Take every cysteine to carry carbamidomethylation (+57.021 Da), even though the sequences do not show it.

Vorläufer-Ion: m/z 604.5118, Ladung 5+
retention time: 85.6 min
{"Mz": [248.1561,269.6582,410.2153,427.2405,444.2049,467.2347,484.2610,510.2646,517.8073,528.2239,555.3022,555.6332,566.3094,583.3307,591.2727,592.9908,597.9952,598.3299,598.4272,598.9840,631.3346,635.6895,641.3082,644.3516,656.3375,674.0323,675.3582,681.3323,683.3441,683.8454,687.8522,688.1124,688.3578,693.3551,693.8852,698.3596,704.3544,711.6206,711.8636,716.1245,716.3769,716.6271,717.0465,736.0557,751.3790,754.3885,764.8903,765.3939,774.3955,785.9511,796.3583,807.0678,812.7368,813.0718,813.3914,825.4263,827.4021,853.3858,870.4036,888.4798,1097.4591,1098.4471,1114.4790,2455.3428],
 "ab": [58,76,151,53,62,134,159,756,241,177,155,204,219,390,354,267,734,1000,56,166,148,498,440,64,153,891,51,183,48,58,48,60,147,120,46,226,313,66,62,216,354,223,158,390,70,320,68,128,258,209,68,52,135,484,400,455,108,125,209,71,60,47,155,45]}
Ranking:
1. (+43.01)-NLRGVDDGEDIPREMLMGIYERIRK	0.90
PTMs: carbamylation on the N-terminus
Precursor error: +1.7 ppm
Matched intensity: 48%
Backbone bonds with an ion: 10 of 24
Protein match: IQ motif and SEC7 domain-containing protein 1 (IQSEC1, Q6DN90)
Organism: Homo sapiens
Order not fixed by the main ion series: N1-R3, P12-M17, G18-K25
Fragment matches: b(3)-NH3 = 410.2153, b(3) = 427.2405, b(4)-NH3 = 467.2347, b(4) = 484.2610, y(8)^2 = 517.8073, b(5)-NH3 = 566.3094, b(5) = 583.3307, y(14)^3 = 597.9952, y(14)^3 13C = 598.3299, y(15)^3 = 635.6895, y(16)^3 = 674.0323, b(6) = 698.3596, y(17)^3 = 717.0465, y(18)^3 = 736.0557, y(19)^3 = 774.3955, b(7)-NH3 = 796.3583, y(20)^3 = 812.7368, b(7) = 813.3914, b(8)-NH3 = 853.3858, b(8) = 870.4036, b(10)-NH3 = 1097.4591, b(10) = 1114.4790

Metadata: Organism of origin: Homo sapiens. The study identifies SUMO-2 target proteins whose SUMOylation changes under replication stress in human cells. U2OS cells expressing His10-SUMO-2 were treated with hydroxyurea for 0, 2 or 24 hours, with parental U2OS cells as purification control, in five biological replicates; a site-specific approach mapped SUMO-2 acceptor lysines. Digestion enzyme: trypsin. Fragmentation used: HCD.